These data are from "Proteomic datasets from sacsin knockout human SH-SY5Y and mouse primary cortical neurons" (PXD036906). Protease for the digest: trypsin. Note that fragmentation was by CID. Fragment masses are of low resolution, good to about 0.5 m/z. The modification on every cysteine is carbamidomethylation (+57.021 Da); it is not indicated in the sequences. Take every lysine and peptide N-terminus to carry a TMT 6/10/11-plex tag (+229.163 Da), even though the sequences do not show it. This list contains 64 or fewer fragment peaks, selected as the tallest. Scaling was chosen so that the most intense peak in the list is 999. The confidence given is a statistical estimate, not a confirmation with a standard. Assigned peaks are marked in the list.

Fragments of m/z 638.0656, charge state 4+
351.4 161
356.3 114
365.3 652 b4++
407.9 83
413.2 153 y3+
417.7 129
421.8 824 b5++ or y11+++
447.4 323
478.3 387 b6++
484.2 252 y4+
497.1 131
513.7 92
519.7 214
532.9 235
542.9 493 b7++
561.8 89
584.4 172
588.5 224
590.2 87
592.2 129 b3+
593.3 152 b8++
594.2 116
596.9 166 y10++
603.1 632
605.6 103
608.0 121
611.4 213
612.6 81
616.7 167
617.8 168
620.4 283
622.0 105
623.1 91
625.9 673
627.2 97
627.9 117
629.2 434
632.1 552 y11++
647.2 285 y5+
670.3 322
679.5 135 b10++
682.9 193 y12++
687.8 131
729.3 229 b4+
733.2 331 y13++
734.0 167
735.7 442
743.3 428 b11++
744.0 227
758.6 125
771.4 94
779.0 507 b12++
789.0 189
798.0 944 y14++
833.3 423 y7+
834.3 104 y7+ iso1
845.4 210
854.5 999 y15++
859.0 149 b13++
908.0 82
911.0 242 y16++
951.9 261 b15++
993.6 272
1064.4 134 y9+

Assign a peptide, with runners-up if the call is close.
{"QFSHLIETTAQACGEYAHTR": "99%"}

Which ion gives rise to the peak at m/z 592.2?
Ion: b3+. m/z: 592.2. Corresponds to the first 3 residues (QFS), charge 1+.